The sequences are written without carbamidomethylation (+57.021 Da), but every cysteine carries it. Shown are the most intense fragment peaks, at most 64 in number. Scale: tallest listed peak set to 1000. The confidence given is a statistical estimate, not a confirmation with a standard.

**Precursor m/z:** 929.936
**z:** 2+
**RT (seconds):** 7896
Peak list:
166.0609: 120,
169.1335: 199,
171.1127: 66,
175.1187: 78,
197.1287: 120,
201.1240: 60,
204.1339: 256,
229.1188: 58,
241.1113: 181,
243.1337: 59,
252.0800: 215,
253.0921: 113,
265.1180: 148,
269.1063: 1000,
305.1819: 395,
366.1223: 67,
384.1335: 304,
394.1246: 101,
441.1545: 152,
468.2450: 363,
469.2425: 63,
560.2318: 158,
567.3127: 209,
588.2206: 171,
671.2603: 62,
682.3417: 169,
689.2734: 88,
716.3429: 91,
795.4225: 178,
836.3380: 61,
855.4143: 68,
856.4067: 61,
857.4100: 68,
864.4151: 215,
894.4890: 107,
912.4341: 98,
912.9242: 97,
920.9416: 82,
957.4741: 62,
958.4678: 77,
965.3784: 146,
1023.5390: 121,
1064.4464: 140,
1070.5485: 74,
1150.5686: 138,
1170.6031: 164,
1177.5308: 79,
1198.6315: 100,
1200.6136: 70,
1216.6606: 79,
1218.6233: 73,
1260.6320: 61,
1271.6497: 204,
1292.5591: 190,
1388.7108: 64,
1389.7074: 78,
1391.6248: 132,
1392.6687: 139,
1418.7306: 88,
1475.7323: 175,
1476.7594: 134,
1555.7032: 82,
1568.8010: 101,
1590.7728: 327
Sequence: MHDGFTFEVLDVYTGK [99%]
PTMs: none
Intensity explained: 69%
Cleavages seen: 14 of 15
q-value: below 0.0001
Protein's organism: Aquifex aeolicus
Precursor neutral mass: 1857.857 Da
Explained peaks: 201.12 (int EV-CO); 204.13 (y2); 229.12 (int EV); 241.11 (a2); 253.09 (int HD); 265.12 (int YT); 269.11 (b2); 305.18 (y3); 366.12 (b3-H2O); 384.13 (b3); 441.15 (b4); 468.25 (y4); 560.23 (a5); 567.31 (y5); 588.22 (b5); 671.26 (b6-H2O); 682.34 (y6); 689.27 (b6); 795.42 (y7); 836.34 (b7); 855.41 (y15-H2O++); 864.42 (y15++); 894.49 (y8); 965.38 (b8); 1023.54 (y9); 1064.45 (b9); 1170.60 (y10); 1177.53 (b10); 1271.65 (y11); 1292.56 (b11); 1391.62 (b12); 1418.73 (y12); 1475.73 (y13); 1590.77 (y14)

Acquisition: Organism: Aquifex aeolicus. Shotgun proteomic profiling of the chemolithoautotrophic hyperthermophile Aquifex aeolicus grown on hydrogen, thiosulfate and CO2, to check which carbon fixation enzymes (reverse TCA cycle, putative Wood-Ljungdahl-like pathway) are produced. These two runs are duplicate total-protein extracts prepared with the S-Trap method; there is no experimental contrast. enzyme=trypsin. The fragmentation method was HCD, and the measurements were made on Q Exactive.